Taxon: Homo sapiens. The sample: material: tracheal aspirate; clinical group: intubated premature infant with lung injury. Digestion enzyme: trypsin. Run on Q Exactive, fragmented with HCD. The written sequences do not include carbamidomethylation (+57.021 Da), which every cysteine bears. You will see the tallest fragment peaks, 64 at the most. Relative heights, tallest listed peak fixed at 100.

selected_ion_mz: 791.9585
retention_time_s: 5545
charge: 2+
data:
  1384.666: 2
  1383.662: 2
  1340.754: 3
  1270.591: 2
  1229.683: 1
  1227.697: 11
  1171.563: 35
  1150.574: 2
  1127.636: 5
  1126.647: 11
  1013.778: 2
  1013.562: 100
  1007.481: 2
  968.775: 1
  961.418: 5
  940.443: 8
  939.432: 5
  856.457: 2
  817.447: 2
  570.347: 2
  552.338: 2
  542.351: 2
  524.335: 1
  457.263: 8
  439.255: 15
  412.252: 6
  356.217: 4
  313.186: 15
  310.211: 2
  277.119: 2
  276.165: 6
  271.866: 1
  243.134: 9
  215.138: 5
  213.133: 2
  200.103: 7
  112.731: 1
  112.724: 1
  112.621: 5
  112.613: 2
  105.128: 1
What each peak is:
  1013.562 y9
  439.255 b4-H2O
  1126.647 y10
  1227.697 y11
  243.134 b2
  457.263 b4
  276.165 y2
  215.138 a2
  356.217 b3
  1340.754 y12
  570.347 b5
  552.338 b5-H2O
  817.447 y7
  542.351 a5
  310.211 int. LPV
Assignment: LELTLPVELLADTR, 90%
Modifications: none
Theoretical neutral mass: 1581.8978 Da
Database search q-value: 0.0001
Protein's organism: Homo sapiens
Measured neutral mass: 1581.902 Da
Stretches of unproven order: L1-E2, P6-V7, E8-D12, T13-R14